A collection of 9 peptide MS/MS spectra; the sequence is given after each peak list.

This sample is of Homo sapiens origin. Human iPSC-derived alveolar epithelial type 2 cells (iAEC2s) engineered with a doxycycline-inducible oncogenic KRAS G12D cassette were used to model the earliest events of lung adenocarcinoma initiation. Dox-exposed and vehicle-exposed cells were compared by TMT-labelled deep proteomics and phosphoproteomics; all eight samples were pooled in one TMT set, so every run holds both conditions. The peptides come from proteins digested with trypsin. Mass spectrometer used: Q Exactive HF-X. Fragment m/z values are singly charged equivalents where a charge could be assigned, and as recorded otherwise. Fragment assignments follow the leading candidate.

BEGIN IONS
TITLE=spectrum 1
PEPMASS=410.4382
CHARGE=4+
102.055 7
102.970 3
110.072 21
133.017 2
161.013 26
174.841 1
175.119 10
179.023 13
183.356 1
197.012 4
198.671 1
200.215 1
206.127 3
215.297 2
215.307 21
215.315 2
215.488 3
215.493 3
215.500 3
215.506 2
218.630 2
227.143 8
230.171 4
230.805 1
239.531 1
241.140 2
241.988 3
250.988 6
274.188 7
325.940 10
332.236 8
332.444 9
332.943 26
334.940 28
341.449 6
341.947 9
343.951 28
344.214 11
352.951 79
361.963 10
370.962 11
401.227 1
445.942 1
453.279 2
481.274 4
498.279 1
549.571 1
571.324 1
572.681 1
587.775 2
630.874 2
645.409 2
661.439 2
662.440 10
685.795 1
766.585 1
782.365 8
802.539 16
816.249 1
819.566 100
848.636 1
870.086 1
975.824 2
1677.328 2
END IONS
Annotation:
y(1) +R 175.119
y(2) +V 274.188
y(3)^2 +H 206.127
y(4) +S 498.279
b(1) +[+229.1629]-N 344.214
b(2) +H 481.274
b(2)^2 241.140
b(5) +EGD 782.365
a(2) 453.279
immonium E 102.055
immonium H 110.072
tag ion 230.171
Best match: [+229.1629]-NHEGDEDDSHVR
Confidence: high
Lower-ranked matches: nothing close

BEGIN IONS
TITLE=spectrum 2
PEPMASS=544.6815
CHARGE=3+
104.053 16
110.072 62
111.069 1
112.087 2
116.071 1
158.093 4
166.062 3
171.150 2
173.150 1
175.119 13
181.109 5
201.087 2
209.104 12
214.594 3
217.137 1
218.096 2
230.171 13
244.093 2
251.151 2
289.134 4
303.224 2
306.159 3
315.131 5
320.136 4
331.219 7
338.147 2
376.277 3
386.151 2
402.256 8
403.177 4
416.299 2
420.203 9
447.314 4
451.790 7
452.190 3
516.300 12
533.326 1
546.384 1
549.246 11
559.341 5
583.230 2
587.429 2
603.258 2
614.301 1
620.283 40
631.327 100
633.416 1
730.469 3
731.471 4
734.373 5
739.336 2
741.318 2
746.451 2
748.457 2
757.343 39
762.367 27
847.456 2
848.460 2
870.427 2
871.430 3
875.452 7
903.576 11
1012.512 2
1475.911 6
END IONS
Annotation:
y(1) +K[+229.1629] 376.277
y(2) +A 447.314
y(3) +V 546.384
y(4) +S 633.416
y(5) +P 730.469
b(1) +[+229.1629]-K[+229.1629] 587.429
b(4)^2 +VTD 451.790
tag ion 230.171
Best match: [+229.1629]-K[+229.1629]VTDPSVAK[+229.1629]
Confidence: high
Lower-ranked matches: nothing close

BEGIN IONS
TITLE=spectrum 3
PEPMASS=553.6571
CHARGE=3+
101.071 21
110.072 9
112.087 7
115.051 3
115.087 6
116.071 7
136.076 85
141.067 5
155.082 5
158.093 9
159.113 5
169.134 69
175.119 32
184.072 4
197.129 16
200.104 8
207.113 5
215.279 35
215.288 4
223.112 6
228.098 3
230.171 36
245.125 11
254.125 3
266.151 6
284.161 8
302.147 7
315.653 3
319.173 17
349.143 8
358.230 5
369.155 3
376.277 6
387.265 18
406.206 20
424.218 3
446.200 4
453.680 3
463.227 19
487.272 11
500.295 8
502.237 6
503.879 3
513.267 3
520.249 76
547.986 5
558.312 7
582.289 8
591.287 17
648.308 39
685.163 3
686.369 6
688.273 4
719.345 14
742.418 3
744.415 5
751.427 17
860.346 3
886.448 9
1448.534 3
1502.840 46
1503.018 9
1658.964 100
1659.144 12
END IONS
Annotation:
y(1) +R 175.119
y(4)^2 +LQK[+229.1629] 387.265
b(1) +[+229.1629]-Q 358.230
b(2) +E 487.272
b(3) +A 558.312
b(4) +Q 686.369
b(6) +AE 886.448
y(1)-NH3 158.093
p-NH3^3 547.986
p 1658.964
immonium Q 101.071
immonium R-NH3 112.087
tag ion 230.171
Best match: [+229.1629]-QEAQAELQK[+229.1629]R
Confidence: high
Lower-ranked matches: nothing close

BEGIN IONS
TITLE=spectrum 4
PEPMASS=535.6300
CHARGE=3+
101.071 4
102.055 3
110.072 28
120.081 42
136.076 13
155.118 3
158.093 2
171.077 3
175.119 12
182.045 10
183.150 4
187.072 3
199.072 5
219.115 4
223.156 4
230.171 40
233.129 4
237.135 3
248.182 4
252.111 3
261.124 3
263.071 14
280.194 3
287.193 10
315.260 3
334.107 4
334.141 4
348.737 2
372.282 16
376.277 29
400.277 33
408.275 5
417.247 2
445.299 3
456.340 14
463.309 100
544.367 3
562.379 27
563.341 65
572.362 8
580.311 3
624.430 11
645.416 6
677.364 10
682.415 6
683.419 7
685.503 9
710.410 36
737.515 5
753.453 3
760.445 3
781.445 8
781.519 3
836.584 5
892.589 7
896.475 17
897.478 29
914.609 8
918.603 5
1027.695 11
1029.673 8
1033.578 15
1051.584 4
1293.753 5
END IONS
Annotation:
y(1) +K[+229.1629] 376.277
y(2) +S 463.309
y(3) +V 562.379
b(1) +[+229.1629]-G 287.193
b(2) +I 400.277
b(3) +Y 563.341
b(4) +F 710.410
b(5) +A 781.445
b(6) +D 896.475
y(2)-H2O 445.299
y(2)-H2O^2 223.156
y(3)-H2O 544.367
y(4)-CH4SO 645.416
y(5)-CH4SO 760.445
a(2) 372.282
a(4) 682.415
a(5) 753.453
AD internal 187.072
FA internal 219.115
DM[+15.9949] internal 263.071
ADM[+15.9949] internal 334.107
FAD internal 334.141
immonium F 120.081
immonium Y 136.076
tag ion 230.171
Best match: [+229.1629]-GIYFADM[+15.9949]VSK[+229.1629]
Confidence: very high
Lower-ranked matches: nothing close

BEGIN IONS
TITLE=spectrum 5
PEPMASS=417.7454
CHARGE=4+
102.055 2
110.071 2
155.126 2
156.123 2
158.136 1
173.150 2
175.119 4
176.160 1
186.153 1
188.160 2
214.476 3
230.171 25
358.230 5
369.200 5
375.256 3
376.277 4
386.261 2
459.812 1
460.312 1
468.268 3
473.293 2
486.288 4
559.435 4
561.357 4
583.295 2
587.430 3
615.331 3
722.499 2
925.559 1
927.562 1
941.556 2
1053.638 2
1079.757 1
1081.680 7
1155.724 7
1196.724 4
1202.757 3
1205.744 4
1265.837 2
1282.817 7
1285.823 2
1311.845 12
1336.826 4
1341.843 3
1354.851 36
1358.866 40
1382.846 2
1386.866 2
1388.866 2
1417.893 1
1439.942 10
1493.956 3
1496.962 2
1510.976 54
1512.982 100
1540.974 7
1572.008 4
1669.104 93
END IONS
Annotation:
y(1) +R 175.119
y(3) +GH 369.200
y(4) +V 468.268
y(5) +D 583.295
y(7) +LK[+229.1629] 1053.638
b(1) +[+229.1629]-Q 358.230
b(2) +Q 486.288
b(3) +E 615.331
immonium E 102.055
immonium H 110.071
tag ion 230.171
Best match: [+229.1629]-QQELK[+229.1629]DVGHR
Confidence: high
Lower-ranked matches: nothing close

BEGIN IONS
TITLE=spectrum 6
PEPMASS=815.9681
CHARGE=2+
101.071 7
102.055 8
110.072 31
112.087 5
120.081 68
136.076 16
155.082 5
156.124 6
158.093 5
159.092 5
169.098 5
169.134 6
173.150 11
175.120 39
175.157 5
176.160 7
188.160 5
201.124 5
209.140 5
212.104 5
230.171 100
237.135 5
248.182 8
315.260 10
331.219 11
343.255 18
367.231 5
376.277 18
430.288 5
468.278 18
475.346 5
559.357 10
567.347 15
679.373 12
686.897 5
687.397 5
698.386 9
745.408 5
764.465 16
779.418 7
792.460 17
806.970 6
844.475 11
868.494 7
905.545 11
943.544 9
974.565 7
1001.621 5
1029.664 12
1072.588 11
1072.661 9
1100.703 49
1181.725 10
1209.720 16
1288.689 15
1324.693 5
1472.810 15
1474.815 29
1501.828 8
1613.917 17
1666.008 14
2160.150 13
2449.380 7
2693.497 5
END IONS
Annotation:
y(1) +R 175.120
y(5) 559.357
y(12) 1288.689
b(1) +[+229.1629]-L 343.255
b(2) +S 430.288
b(5) +NNS 745.408
b(6) +V 844.475
b(7) +V 943.544
b(8) +E 1072.588
y(1)-NH3 158.093
a(1) 315.260
p-H2O^2 806.970
immonium E 102.055
immonium R-NH3 112.087
tag ion 230.171
Best match: [+229.1629]-LSNNSVVEIASLR
Confidence: very high
Lower-ranked matches: nothing close

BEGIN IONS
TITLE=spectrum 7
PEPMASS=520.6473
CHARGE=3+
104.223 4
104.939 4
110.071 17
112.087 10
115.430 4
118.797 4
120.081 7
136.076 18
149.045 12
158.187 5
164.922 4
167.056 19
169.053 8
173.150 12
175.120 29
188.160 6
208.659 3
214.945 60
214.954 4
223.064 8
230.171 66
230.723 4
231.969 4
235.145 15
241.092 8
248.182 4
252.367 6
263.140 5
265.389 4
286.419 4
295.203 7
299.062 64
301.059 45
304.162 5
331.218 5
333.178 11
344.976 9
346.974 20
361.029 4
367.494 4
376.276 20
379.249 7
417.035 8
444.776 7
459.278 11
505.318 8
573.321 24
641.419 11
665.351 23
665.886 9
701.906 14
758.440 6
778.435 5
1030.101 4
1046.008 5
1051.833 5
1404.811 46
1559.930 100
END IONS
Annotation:
y(1) +R 175.120
y(3)^2 +K[+229.1629]G 295.203
y(6)^2 +LGE 444.776
b(1) +[+229.1629]-T 331.218
b(2) +Q 459.278
b(3) +N 573.321
y(5)-NH3 758.440
p 1559.930
immonium R-NH3 112.087
tag ion 230.171
Best match: [+229.1629]-TQNVLGEK[+229.1629]GR
Confidence: high
Lower-ranked matches: nothing close

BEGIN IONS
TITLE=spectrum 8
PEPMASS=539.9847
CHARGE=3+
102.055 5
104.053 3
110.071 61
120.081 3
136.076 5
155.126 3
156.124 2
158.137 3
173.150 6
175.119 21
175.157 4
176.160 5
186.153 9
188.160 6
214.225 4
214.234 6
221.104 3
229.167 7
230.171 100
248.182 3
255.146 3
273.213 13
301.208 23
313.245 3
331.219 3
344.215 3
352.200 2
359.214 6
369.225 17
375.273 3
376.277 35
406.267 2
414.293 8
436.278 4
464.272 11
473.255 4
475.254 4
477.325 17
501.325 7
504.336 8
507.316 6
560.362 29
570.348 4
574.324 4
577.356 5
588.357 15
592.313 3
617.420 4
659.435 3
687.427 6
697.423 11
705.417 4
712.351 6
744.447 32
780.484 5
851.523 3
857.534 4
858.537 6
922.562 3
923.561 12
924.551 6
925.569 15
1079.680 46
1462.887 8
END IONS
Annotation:
y(1) +K[+229.1629] 376.277
y(2) +T 477.325
b(1) +[+229.1629]-A 301.208
b(2) +L 414.293
b(3) +S 501.325
b(4) +S 588.357
b(5) +V 687.427
b(6) +G 744.447
b(7) +L 857.534
y(4)-CH4SO 697.423
b(4)-H2O 570.348
a(1) 273.213
a(4) 560.362
a(5) 659.435
immonium M 104.053
immonium H 110.071
tag ion 230.171
Best match: [+229.1629]-ALSSVGLHM[+15.9949]TK[+229.1629]
Confidence: very high
Lower-ranked matches: nothing close

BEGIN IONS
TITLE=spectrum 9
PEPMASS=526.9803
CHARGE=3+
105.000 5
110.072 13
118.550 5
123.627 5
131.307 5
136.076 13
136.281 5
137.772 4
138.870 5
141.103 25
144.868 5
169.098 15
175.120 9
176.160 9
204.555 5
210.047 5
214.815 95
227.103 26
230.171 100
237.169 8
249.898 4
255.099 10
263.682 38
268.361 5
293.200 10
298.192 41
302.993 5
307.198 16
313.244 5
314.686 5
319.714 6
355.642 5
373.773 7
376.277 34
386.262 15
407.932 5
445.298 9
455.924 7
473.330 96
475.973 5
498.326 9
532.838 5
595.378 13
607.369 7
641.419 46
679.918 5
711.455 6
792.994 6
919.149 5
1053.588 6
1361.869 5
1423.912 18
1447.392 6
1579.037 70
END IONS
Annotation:
y(1) +K[+229.1629] 376.277
y(2) +P 473.330
y(2)^2 237.169
y(4) +PA 641.419
b(2) +[+42.0106]-PD 255.099
a(2) 227.103
tag ion 230.171
Best match: [+42.0106]-PDPAK[+229.1629]SAPAPK[+229.1629]
Confidence: high
Lower-ranked matches: nothing close